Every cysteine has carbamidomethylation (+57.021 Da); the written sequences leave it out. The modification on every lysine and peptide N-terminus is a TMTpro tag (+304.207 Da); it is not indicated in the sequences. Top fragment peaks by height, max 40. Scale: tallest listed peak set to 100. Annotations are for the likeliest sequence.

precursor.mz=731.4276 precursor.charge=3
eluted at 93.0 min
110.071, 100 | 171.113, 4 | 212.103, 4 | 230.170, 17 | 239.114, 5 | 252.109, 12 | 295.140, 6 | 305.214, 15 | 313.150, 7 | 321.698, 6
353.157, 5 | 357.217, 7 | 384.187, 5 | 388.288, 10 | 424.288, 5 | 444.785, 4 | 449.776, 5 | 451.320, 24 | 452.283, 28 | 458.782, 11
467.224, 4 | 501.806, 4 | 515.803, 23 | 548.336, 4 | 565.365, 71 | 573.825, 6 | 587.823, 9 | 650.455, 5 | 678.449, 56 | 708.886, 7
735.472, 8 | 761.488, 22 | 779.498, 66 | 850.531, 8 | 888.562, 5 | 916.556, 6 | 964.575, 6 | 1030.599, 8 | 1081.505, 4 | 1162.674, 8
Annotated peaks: y1 +K 451.320, y5 850.531, y6 +N 964.575, y8 +PT 1162.674, b1 +F 452.283, b2 +L 565.365, b3 +I 678.449, b4 +T 779.498, b5 +H 916.556, b5++ 458.782, b6 +N 1030.599, b6++ 515.803, y2-NH3 548.336, b4-H2O 761.488, b5-H2O++ 449.776, a1 424.288, a3 650.455, a5 888.562, int NP 212.103, int TH 239.114, int HN 252.109, int NPT-H2O 295.140, int NPT 313.150, int THN 353.157, int PTNA 384.187, imm(H) 110.071, cleaved tag 305.214
What it could be:
1) FLITHNPTNATLNK	95%
2) FLITHNPTNTALNK	5%
The order of two neighbouring residues is in doubt.
Modifications: only the fixed ones; Chemical formula: C87[13C]14H164N22[15N]4O27; Precursor error: -0.0 ppm; Share of listed intensity explained: 85%; Cleavages seen: 9 of 13; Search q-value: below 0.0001; Neutral mass: 2191.261 Da

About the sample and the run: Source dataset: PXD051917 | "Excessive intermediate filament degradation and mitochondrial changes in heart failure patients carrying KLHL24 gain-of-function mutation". Organism: Homo sapiens. The study asks how a gain-of-function mutation in the ubiquitin ligase adaptor KLHL24 causes heart failure. It compares patient-derived induced pluripotent stem cell cardiomyocytes carrying the mutation with gene-repaired isogenic controls by TMT proteomics, and patient left ventricle tissue with control tissue by label-free proteomics. Protease: trypsin. MS/MS on Orbitrap Exploris 480, fragmentation by HCD.